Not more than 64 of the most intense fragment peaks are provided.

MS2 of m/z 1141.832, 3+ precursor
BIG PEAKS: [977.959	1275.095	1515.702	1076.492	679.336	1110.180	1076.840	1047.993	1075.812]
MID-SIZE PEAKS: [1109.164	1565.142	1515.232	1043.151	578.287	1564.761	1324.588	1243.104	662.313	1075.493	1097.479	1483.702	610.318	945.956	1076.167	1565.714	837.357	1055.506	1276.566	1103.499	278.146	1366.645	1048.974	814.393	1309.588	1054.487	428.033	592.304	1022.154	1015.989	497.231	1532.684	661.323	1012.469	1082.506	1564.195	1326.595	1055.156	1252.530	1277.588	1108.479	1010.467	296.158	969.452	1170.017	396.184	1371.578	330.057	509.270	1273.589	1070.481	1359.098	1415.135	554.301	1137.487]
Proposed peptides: {"TPPSNLS[+79.9663]PIEDAS[+79.9663]PTEELRQAAEM[+15.9949]EELHR": 0.90}
Mods: phosphorylation on S7, phosphorylation on S13 and oxidation on M24; Share of listed intensity explained: 35%; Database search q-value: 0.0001; Precursor neutral mass: 3422.474 Da; Order not fixed by the main ion series: T1-P3, S4-N5, S7-S13, P14-E16, E17-E25, E26-R29
Annotated peaks: {"y4": 554.301, "y13²⁺": 814.393, "y16²⁺ +PTE": 977.959, "b3 +TPP": 296.158, "b5 +SN": 497.231, "b6 +L": 610.318, "y16-CH4SO²⁺": 945.956, "y17-H3PO4²⁺": 1012.469, "y18-H3PO4²⁺": 1047.993, "y20-H3PO4²⁺": 1170.017, "y22-H3PO4²⁺": 1275.095, "y24-H3PO4²⁺": 1415.135, "y27-H3PO4²⁺": 1564.195, "b3-H2O": 278.146, "b6-H2O": 592.304, "b7-H3PO4": 679.336, "b9-H2O": 969.452, "b13-H3PO4": 1371.578, "b19-H3PO4²⁺": 1048.974, "prec-H3PO4³⁺": 1109.164, "internal PPSN": 396.184, "internal PPSNL": 509.270}

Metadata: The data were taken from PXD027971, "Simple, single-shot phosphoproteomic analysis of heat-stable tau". Organisms in this study: Macaca mulatta and Rattus norvegicus. Heat-stable (boiled, high salt, beta-mercaptoethanol) brain lysate; DTT or TCEP reduction, iodoacetamide alkylation, trypsin digestion, C18 desalting; total or TiO2-enriched phosphopeptides; nanoAcquity C18 140 min gradient, Q Exactive Plus, top-20 DDA HCD. The sample: material: dorsolateral prefrontal cortex; time: 28.6 years of age; age group: aged; extract: heat-stable fraction, TiO2 phosphopeptide enrichment. Proteolytic enzyme: trypsin.